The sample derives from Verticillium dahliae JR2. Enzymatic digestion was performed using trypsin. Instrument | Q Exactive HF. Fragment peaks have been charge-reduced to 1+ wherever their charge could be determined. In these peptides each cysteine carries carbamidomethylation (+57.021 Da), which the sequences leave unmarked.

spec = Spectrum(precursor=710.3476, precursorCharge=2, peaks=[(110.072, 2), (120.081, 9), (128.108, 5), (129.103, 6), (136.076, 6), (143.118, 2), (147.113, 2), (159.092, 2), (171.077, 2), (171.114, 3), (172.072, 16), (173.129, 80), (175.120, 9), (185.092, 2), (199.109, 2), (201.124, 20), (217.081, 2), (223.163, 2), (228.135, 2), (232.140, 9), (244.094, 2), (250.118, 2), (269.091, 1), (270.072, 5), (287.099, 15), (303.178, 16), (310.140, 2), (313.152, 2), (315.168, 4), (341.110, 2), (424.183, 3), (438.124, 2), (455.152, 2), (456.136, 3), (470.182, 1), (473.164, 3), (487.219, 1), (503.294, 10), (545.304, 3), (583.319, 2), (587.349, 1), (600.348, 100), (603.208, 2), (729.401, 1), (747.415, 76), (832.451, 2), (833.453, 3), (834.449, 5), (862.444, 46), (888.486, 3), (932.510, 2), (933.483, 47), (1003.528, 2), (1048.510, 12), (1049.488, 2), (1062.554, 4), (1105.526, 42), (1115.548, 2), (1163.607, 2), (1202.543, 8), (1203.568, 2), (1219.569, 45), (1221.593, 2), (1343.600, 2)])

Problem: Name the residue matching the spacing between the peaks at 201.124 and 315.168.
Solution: Gap of 114.044 observed, consistent with residue mass 114.043 for asparagine (N).

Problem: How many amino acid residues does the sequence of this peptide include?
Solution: Peptide length = 14 residues.

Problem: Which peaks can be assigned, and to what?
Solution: y1 +R (175.120), y2 +G (232.140), y3 +A (303.178), y5 +SI (503.294), y6 +P (600.348), y7 +F (747.415), y8 +D (862.444), y9 +A (933.483), y10 +D (1048.510), y11 +G (1105.526), y12 +N (1219.569), b2 +SI (201.124), b3 +N (315.168), b5 +GD (487.219), y6-NH3 (583.319), y7-H2O (729.401), y12-NH3 (1202.543), b5-NH3 (470.182), a2 (173.129), int. NG (172.072), int. PS (185.092), int. IN (228.135), int. GDA (244.094), int. NGD (287.099), immonium F (120.081)

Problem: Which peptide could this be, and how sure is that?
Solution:
1. SINGDADFPSIAGR [0.99]

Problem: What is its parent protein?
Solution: Post-SET domain-containing protein (BJF96_g7953, A0AA45AJ24), residues 244 to 257.

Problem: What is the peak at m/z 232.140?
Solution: The ion observed at m/z 232.140 is y2. It represents the last 2 residues (GR), charge 1+.